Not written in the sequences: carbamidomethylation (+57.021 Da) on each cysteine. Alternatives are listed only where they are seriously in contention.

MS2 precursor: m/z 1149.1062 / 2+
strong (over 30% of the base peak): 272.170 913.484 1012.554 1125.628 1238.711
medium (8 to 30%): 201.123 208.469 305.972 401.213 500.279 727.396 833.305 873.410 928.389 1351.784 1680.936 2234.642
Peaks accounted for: y2 at 272.170 | y3 at 401.213 | y4 at 500.279 | y6 at 727.396 | y7 at 913.484 | y8 at 1012.554 | y9 at 1125.628 | y10 at 1238.711 | y11 at 1351.784 | y14 at 1680.936 | b8 at 833.305 | b9-H2O at 928.389 | a2 at 201.123
Putative peptide: DLGSDETDLILLVWQVVEPR, probability 0.99
Mods: none
Calculated monoisotopic mass: 2296.1951 Da
Explained intensity: 89%
Source protein: Epithelial splicing regulatory protein 2 (ESRP2, Q9H6T0)
Protein positions: 44-63
Observed mass: 2296.198 Da
Stretches of unproven order: D1-E6, T7-D8, Q15-V16, P19-R20

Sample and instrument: The sample is from Homo sapiens. Sample conditions: run type: fraction series; material: kidney cortex biopsy, pooled; fraction: gel slice 09. Enzyme: trypsin. The data come from Q Exactive HF.